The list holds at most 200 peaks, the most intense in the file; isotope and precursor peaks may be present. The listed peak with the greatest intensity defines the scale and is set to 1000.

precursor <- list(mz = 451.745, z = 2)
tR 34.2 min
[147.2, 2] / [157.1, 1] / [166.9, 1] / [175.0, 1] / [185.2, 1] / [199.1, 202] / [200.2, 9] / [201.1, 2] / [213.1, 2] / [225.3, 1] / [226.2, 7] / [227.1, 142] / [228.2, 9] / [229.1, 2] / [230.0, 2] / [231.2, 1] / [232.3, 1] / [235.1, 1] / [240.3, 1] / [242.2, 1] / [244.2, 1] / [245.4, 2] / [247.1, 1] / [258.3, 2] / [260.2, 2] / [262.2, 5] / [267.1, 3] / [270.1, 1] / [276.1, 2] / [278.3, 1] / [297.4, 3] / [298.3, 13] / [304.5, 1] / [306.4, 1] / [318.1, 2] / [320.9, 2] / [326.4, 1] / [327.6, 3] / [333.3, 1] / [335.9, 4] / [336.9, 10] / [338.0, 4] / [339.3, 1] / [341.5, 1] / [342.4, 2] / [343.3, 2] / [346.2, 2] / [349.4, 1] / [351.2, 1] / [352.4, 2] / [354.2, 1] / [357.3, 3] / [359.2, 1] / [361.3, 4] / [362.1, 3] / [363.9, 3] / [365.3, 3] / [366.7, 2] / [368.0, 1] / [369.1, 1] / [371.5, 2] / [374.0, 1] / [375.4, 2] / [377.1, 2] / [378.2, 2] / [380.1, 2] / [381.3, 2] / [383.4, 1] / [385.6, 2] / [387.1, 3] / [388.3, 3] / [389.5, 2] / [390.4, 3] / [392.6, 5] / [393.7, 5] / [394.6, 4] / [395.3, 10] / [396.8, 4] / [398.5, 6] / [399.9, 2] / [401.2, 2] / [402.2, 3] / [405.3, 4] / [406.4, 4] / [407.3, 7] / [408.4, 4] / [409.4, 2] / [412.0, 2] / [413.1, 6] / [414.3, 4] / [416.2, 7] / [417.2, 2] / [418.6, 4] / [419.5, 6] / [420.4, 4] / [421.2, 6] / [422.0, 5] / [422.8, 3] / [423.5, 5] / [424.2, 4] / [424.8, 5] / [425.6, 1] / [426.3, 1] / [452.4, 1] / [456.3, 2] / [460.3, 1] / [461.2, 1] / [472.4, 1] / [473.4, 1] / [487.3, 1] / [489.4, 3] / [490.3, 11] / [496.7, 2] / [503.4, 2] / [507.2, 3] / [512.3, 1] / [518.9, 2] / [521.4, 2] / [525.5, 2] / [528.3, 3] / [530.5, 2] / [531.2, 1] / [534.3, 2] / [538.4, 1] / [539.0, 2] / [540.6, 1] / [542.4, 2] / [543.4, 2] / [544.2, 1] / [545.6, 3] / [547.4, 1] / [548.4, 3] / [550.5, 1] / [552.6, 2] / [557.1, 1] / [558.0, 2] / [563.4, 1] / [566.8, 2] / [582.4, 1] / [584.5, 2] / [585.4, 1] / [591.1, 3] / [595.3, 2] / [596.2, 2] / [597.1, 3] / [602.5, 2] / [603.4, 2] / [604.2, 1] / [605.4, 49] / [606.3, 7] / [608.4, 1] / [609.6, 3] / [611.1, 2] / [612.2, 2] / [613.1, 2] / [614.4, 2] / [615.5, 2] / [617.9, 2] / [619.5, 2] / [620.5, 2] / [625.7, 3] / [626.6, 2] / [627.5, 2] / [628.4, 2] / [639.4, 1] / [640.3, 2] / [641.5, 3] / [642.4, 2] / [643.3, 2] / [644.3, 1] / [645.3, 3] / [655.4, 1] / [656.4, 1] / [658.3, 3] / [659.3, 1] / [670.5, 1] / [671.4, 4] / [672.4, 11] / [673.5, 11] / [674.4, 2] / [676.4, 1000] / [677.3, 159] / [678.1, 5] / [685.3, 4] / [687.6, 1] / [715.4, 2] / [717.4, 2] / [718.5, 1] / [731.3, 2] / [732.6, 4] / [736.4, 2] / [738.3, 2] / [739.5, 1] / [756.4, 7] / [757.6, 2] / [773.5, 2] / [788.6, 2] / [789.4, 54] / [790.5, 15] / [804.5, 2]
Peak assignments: 676.4 (y(6)), 199.1 (a(2)), 677.3 (y(6) 13C), 227.1 (b(2)), 789.4 (y(7)), 605.4 (y(5)), 790.5 (y(7) 13C), 606.3 (y(5) 13C)
Sequence: IIADEVDK (confident)
Calculated mass: 901.4757 Da | Share of listed intensity explained: 76% | From protein: RNA polymerase sigma factor (rpoD, Q601Y8) | Protein positions: 279-286 | Organism: Mesomycoplasma hyopneumoniae | Residues whose order the peaks leave open: D4-K8

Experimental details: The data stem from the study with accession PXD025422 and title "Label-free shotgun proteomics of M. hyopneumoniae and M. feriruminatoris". Species listed for the study: Mesomycoplasma hyopneumoniae 232 and Mycoplasma feriruminatoris. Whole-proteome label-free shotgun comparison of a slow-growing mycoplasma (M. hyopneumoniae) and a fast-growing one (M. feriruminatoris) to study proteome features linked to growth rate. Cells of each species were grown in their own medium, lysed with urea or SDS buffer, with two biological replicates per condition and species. The sample: strain: 232; material: cells; medium: Hayflick medium without glucose with 0.5% sodium pyruvate; time: 48 h growth. Enzyme used for proteolysis: trypsin. Acquisition details: instrument LTQ Orbitrap Velos, fragmentation CID. Fragment m/z values are accurate only to about 0.5.